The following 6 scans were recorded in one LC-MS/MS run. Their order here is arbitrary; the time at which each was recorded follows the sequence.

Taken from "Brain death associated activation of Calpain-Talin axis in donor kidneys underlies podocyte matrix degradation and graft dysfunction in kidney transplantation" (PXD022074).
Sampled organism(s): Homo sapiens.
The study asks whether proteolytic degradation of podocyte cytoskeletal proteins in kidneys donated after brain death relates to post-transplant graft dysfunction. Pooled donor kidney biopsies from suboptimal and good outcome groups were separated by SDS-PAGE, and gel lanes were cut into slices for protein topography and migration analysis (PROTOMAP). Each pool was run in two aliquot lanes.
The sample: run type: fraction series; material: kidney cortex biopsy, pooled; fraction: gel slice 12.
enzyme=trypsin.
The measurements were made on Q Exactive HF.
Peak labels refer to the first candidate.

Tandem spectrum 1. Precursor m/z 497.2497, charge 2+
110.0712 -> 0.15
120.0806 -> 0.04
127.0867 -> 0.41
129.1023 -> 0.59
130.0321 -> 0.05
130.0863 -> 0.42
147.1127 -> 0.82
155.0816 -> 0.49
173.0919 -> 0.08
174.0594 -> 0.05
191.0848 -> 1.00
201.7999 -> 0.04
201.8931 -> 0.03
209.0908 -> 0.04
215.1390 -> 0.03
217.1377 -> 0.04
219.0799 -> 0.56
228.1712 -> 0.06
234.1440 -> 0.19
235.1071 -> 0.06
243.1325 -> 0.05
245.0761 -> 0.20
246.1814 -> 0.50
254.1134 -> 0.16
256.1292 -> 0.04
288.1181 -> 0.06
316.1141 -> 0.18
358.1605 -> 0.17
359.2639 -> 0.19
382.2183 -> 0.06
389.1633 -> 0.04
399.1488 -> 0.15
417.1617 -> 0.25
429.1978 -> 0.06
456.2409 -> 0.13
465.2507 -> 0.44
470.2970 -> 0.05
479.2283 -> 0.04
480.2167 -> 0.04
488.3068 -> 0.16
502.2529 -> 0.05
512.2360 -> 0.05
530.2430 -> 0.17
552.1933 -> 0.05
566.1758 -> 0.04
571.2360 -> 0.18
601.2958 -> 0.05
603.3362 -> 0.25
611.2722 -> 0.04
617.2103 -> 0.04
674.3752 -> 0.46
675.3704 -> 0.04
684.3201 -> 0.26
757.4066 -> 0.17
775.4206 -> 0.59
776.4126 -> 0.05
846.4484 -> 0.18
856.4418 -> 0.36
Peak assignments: 129.1023 -> y1-H2O, 130.0863 -> y1-NH3, 147.1127 -> y1, 155.0816 -> b2-CH4SO, 173.0919 -> AT internal, 191.0848 -> a2, 215.1390 -> EI-CO internal, 219.0799 -> b2, 228.1712 -> y2-H2O, 243.1325 -> EI internal, 245.0761 -> DE internal, 246.1814 -> y2, 256.1292 -> b3-CH4SO, 288.1181 -> TAD internal, 316.1141 -> ADE internal, 358.1605 -> DEI internal, 359.2639 -> y3, 417.1617 -> TADE internal, 429.1978 -> ADEI internal, 465.2507 -> parent-CH4SO²⁺, 470.2970 -> y4-H2O, 488.3068 -> y4, 571.2360 -> b6-CH4SO, 603.3362 -> y5, 674.3752 -> y6, 684.3201 -> b7-CH4SO, 757.4066 -> y7-H2O, 775.4206 -> y7, 846.4484 -> y8
Possible peptides:
  M[+15.9949]ATADEIVK - 0.99
Elution time: 28.9 minutes

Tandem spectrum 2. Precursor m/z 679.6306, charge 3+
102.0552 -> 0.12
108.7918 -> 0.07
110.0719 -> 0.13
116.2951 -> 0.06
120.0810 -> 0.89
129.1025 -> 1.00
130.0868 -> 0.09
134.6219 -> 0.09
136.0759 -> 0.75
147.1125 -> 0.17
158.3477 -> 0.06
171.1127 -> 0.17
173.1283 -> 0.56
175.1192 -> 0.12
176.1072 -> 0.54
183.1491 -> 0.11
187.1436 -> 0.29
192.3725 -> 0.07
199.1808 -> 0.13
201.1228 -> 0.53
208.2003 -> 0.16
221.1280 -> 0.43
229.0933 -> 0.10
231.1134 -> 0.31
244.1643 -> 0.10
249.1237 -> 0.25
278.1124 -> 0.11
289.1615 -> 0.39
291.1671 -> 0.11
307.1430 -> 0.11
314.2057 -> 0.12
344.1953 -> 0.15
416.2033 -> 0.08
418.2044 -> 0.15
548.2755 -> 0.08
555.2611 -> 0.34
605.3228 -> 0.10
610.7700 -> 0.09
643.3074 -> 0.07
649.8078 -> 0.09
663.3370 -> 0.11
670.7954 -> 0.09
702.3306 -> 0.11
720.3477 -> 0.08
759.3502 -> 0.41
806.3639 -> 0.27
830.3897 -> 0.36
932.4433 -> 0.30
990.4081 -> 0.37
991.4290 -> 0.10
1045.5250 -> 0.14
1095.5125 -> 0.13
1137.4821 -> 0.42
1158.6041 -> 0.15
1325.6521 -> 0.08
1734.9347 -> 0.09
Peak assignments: 102.0552 -> imm. E, 110.0719 -> imm. H, 120.0810 -> imm. F, 136.0759 -> imm. Y, 175.1192 -> y1, 221.1280 -> a2, 229.0933 -> NN internal, 231.1134 -> b2-H2O, 249.1237 -> b2, 278.1124 -> YN internal, 289.1615 -> y3, 344.1953 -> b3-H2O, 418.2044 -> y4, 555.2611 -> y5, 702.3306 -> y6, 759.3502 -> y7, 830.3897 -> y8, 990.4081 -> y9, 1137.4821 -> y10
Possible peptides:
  FTIYNNM[+15.9949]FC[+57.0215]AGFHEGGR - 0.99
Elution time: 48.7 minutes

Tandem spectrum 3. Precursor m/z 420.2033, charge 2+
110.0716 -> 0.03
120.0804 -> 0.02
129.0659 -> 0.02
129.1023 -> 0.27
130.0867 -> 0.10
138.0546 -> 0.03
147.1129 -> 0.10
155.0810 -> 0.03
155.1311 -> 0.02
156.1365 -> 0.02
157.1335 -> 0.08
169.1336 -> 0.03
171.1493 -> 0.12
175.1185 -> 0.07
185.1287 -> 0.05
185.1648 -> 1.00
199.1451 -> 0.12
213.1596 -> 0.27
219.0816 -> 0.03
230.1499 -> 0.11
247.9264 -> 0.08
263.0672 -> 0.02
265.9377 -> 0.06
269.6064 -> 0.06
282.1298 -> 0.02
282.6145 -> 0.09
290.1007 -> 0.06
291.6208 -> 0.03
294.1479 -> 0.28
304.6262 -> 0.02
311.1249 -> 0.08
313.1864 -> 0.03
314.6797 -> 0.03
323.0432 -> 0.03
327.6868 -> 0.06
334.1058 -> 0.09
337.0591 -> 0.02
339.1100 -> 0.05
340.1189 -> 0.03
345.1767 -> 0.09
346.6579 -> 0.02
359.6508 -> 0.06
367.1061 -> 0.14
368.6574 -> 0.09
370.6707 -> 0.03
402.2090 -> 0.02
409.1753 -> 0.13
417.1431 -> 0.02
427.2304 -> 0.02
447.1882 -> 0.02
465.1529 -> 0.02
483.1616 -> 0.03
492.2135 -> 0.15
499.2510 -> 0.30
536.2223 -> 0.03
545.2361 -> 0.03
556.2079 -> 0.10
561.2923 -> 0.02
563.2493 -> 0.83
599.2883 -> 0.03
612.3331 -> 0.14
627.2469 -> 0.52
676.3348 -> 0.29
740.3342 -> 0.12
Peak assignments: 129.1023 -> y1-H2O, 130.0867 -> y1-NH3, 147.1129 -> y1, 185.1648 -> a2, 213.1596 -> b2, 230.1499 -> y2-CH4SO, 269.6064 -> y4-H2O²⁺, 294.1479 -> y2, 334.1058 -> AM[+15.9949]D internal, 345.1767 -> y3-CH4SO, 370.6707 -> y6²⁺, 409.1753 -> y3, 447.1882 -> LAM[+15.9949]D internal, 492.2135 -> y4-CH4SO, 556.2079 -> y4, 563.2493 -> y5-CH4SO, 627.2469 -> y5, 676.3348 -> y6-CH4SO, 740.3342 -> y6
Possible peptides:
  VLAM[+15.9949]DM[+15.9949]K - 0.99
Elution time: 21.5 minutes

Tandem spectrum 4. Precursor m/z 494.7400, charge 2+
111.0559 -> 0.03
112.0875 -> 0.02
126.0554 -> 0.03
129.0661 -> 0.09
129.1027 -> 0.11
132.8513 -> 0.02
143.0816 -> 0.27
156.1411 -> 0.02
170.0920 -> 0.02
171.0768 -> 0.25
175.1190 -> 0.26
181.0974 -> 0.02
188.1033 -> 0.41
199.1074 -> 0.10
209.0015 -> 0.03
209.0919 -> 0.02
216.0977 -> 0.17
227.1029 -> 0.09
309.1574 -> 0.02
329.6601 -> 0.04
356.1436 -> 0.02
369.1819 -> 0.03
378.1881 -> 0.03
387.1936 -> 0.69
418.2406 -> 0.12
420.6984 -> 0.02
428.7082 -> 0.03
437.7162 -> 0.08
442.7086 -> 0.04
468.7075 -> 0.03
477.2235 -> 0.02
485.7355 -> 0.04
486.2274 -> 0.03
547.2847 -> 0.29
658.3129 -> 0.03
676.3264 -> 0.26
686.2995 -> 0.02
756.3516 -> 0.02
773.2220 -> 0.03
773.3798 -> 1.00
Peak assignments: 112.0875 -> imm. R-NH3, 175.1190 -> y1, 181.0974 -> TP-H2O internal, 188.1033 -> a2, 199.1074 -> TP internal, 209.0919 -> PE-H2O internal, 216.0977 -> b2, 227.1029 -> PE internal, 329.6601 -> y5-H2O²⁺, 356.1436 -> PEE internal, 378.1881 -> y6-H2O²⁺, 387.1936 -> y6²⁺, 418.2406 -> y3, 428.7082 -> y7-H2O²⁺, 437.7162 -> y7²⁺, 485.7355 -> parent-H2O²⁺, 486.2274 -> parent-NH3²⁺, 547.2847 -> y4, 658.3129 -> y5-H2O, 676.3264 -> y5, 756.3516 -> y6-NH3, 773.3798 -> y6
Possible peptides:
  NTPEEKDR - 0.99
Elution time: 17.6 minutes

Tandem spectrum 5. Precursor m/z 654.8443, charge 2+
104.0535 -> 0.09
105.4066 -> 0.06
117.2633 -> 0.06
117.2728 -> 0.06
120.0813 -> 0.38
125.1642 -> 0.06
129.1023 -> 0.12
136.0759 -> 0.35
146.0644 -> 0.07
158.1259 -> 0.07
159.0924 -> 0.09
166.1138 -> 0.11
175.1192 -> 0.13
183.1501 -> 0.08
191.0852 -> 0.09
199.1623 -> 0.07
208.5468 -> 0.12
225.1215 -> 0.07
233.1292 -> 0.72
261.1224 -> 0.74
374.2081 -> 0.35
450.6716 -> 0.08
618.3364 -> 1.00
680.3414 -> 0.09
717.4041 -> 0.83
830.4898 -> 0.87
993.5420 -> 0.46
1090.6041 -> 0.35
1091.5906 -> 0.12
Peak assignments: 104.0535 -> imm. M, 136.0759 -> imm. Y, 159.0924 -> imm. W, 191.0852 -> a2, 233.1292 -> PY-CO internal, 261.1224 -> PY internal, 374.2081 -> PYL internal, 618.3364 -> y5, 717.4041 -> y6, 830.4898 -> y7, 1090.6041 -> y9
Possible peptides:
  MSPYLVSLWRG - 0.99
Elution time: 61.7 minutes

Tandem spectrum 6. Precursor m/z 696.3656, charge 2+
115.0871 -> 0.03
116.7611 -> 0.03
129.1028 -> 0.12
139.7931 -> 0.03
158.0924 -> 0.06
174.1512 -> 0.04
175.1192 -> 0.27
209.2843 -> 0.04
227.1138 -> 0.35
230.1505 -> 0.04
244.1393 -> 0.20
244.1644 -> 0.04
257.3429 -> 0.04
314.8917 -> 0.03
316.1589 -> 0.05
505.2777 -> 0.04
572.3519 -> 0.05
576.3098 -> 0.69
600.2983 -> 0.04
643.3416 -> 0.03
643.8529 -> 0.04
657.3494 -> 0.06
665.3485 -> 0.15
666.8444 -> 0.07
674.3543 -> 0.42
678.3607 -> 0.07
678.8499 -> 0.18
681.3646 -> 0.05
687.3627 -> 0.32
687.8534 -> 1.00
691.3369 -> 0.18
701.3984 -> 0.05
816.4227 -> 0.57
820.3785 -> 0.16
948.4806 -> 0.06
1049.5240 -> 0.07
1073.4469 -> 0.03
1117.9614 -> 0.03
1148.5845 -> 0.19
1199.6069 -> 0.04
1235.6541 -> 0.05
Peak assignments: 158.0924 -> y1-NH3, 175.1192 -> y1, 227.1138 -> b2-NH3, 230.1505 -> TK internal, 244.1393 -> b2, 316.1589 -> y3-NH3, 505.2777 -> y5, 572.3519 -> b5, 576.3098 -> y6, 600.2983 -> b12-H2O²⁺, 643.8529 -> y12-H2O²⁺, 687.3627 -> parent-H2O²⁺, 687.8534 -> parent-NH3²⁺, 691.3369 -> y7, 701.3984 -> b6, 816.4227 -> b7, 820.3785 -> y8, 948.4806 -> y9, 1049.5240 -> y10, 1148.5845 -> y11, 1199.6069 -> b12-H2O
Possible peptides:
  SRVTKEDATAGTR - 0.99
Elution time: 19.1 minutes